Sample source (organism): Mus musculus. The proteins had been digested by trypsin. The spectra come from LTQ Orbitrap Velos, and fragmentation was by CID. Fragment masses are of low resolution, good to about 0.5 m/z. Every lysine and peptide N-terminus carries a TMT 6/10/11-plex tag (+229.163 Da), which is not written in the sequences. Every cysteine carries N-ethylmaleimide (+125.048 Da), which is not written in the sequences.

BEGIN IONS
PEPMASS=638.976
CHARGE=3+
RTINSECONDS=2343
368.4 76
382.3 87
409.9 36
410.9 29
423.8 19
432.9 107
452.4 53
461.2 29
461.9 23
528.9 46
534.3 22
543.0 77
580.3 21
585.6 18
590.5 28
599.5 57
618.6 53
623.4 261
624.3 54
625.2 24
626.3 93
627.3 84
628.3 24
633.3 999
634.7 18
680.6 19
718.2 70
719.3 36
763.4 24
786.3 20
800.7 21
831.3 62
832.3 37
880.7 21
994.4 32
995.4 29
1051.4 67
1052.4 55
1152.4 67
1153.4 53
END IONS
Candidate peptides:
  ELPGHTGYLSCCR: 99%
Modifications: only the fixed ones
Formula: C80[13C]4H128N21[15N]O25S2
Calculated monoisotopic mass: 1913.8967 Da
Matched intensity: 66%
Residues whose order the peaks leave open: E1-G4, S10-R13
Assigned peaks:
- 382.3: b5++
- 432.9: b6++
- 461.2: b7++
- 543.0: b8++
- 599.5: b9++
- 626.3: b4
- 633.3: p-H2O+++
- 718.2: y4
- 719.3: y4 isotope
- 763.4: b5
- 831.3: y5
- 832.3: y5 isotope
- 994.4: y6
- 1051.4: y7
- 1052.4: y7 isotope
- 1152.4: y8
- 1153.4: y8 isotope